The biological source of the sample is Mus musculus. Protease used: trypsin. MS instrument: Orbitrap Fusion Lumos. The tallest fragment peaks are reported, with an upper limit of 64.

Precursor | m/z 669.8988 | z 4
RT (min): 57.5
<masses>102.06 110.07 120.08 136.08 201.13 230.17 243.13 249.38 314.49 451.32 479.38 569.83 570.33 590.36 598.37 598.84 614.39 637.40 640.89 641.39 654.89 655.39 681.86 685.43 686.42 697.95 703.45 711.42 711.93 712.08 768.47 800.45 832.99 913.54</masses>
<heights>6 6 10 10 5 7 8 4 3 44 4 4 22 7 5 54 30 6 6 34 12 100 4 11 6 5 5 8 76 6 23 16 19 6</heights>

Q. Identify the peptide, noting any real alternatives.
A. (tmtpro)-K(tmtpro)ETGDGIILEVLDAYK(tmtpro)
Assignment confidence: 0.99
Next best: none

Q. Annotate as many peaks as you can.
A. 451.32 (y1); 614.39 (y2); 685.43 (y3); 800.45 (y4); 913.54 (y5); 570.33 (b5++); 598.84 (b6++); 655.39 (b7++); 711.93 (b8++); 768.47 (b9++); 832.99 (b10++); 243.13 (int. LE); 102.06 (imm E); 136.08 (imm Y)

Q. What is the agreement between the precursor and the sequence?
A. +3.5 ppm, based on a calculated m/z of 669.8965.

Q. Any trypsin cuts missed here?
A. 1 in total, after K1.